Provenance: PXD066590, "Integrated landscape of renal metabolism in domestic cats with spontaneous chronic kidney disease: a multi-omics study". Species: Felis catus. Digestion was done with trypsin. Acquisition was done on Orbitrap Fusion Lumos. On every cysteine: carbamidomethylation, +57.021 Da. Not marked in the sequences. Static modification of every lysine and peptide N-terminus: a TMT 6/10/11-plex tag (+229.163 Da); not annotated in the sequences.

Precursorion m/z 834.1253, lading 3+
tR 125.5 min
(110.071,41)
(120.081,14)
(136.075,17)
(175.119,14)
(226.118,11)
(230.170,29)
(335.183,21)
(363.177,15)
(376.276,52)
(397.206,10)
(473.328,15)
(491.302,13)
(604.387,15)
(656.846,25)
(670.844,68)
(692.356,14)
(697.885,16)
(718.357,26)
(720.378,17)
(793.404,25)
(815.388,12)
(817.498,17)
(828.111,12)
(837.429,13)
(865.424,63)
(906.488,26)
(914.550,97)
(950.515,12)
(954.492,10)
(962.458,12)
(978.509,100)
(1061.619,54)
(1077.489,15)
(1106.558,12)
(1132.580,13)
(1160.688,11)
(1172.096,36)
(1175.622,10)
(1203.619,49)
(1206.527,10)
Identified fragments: 376.276 y1 +K; 491.302 y2 +D; 604.387 y3 +L; 817.498 y6 +GGV; 914.550 y7 +P; 1061.619 y8 +F; 1160.688 y9 +V; 718.357 b5; 865.424 b6 +F; 978.509 b7 +L; 1132.580 b9 +PG; 1203.619 b10 +A; 670.844 b11 2+ +H; 720.378 b12 2+ +V; 837.429 a6; 950.515 a7; 1175.622 a10; 226.118 int. PGA; 363.177 int. PGAH; 110.071 imm(H); 120.081 imm(F); 230.170 cleaved tag
Assignment: SESQGFLPGAHVFPGGVLDK - high, 99%
Molecular formula: C109[13C]8H180N26[15N]2O32
Calculated mass: 2499.3528 Da
Bonds covered: 12 of 19
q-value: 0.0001
From protein: Acyl-coenzyme A diphosphatase NUDT19 (NUDT19, A0ABI7W7I0)
Position in protein: 47-66
Precursor neutral mass: 2499.354 Da
Residues the ladder does not order: S1-G5, P8-G9, G15-V17